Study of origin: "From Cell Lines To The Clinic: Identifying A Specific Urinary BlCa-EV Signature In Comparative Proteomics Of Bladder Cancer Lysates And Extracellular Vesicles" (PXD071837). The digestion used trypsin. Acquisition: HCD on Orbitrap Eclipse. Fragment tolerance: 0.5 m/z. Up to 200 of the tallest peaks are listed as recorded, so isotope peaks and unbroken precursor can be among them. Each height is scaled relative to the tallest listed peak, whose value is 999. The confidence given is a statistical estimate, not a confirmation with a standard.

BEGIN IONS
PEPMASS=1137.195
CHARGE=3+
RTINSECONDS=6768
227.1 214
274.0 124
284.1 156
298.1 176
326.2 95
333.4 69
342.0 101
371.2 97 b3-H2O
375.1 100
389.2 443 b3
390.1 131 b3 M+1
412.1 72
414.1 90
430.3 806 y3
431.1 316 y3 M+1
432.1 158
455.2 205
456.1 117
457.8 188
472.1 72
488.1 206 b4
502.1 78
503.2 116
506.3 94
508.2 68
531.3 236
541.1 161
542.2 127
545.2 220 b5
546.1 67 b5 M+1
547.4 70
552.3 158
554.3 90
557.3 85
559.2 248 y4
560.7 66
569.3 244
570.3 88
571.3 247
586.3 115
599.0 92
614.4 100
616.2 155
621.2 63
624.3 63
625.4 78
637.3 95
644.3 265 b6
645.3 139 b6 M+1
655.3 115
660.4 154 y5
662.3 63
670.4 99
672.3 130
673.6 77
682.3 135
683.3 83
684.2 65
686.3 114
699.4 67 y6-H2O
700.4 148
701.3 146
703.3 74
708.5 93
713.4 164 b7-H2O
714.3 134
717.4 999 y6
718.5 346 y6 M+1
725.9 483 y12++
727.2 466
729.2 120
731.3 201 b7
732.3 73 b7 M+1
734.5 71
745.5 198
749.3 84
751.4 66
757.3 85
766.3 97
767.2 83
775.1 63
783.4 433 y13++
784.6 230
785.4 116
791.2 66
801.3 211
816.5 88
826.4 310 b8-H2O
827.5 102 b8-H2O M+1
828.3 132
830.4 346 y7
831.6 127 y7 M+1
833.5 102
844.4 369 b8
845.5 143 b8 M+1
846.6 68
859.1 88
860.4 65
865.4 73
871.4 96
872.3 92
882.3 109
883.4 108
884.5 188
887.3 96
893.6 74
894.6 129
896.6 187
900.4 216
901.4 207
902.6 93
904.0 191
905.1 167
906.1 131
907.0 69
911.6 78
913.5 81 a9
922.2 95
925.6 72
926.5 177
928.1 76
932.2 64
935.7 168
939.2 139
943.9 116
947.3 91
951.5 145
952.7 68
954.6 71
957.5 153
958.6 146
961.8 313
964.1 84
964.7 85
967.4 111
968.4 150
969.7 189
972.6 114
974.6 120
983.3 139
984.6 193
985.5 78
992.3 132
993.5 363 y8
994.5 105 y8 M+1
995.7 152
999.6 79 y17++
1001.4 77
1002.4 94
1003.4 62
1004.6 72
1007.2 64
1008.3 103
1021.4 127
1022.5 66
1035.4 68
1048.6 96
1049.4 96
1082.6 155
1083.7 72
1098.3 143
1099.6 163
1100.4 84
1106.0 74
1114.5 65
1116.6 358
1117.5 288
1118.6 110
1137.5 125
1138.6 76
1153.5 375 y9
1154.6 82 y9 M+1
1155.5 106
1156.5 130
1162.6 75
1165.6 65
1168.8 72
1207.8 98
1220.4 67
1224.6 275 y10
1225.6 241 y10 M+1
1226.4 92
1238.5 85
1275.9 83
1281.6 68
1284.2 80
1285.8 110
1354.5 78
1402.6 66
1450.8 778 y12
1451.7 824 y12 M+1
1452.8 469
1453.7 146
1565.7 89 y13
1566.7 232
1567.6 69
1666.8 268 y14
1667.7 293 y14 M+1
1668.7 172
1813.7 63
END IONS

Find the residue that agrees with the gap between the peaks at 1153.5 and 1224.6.
The separation is 71.1, consistent with alanine (A) at residue mass 71.0.

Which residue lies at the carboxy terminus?
Lysine (K).

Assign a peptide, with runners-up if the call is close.
IC[+57.0215]DVGVSLPLDENMTVTDPEAC[+57.0215]YIGTEPWK
Conf.: 99%

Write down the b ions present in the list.
b3, b4, b5, b6, b7 and b8.

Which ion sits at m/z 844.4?
The m/z 844.4 peak is b8, meaning the first 8 residues (ICDVGVSL), charge 1+.